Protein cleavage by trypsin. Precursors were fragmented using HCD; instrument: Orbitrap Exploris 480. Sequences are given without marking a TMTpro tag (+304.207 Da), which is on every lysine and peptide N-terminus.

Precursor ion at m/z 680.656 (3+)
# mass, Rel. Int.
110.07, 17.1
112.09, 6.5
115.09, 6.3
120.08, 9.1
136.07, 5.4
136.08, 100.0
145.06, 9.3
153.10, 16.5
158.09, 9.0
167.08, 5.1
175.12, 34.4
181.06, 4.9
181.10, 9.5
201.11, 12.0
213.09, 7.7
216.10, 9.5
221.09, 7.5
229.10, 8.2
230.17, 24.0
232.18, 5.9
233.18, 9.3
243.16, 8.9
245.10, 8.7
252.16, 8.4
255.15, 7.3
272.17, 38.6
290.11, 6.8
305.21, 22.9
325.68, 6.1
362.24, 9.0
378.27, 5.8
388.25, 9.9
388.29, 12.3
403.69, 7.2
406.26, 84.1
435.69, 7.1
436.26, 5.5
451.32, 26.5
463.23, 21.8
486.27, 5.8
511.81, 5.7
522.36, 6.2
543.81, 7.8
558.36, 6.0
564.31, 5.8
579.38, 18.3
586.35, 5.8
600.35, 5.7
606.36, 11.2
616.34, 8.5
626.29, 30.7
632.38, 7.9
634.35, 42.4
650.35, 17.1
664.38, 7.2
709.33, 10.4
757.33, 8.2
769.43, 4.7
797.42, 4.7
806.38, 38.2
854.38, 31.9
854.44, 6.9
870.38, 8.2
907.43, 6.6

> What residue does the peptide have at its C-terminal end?
Arginine [R].

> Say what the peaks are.
m/z 136.08: imm. Y
m/z 406.26: b1
m/z 634.35: b3
m/z 806.38: y8-CH4SO
m/z 175.12: y1
m/z 626.29: y6
m/z 305.21: tag ion
m/z 463.23: y5
m/z 201.11: PM-CO internal
m/z 606.36: a3
m/z 709.33: y7-CH4SO
m/z 216.10: SQ internal
m/z 145.06: GS internal
m/z 158.09: y1-NH3
m/z 245.10: PM[Oxidation] internal
m/z 616.34: b3-H2O
m/z 870.38: y8
m/z 229.10: PM internal
m/z 221.09: YG internal
m/z 403.69: y8-CH4SO^2
m/z 435.69: y8^2
m/z 854.44: b5
m/z 907.43: y9-CH4SO
m/z 112.09: imm. R-NH3
m/z 378.27: a1
m/z 769.43: a4
m/z 797.42: b4

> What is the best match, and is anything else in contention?
TPMYGSQTPM[Oxidation]YGSGSR (95%) or TPM[Oxidation]YGSQTPMYGSGSR (5%)

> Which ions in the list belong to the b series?
b1, b3, b4 and b5.

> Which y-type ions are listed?
y1, y5, y6 and y8.

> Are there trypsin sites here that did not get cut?
None.

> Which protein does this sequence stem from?
Transcription elongation factor SPT5 (SUPT5H, O00267), residues 768 to 783.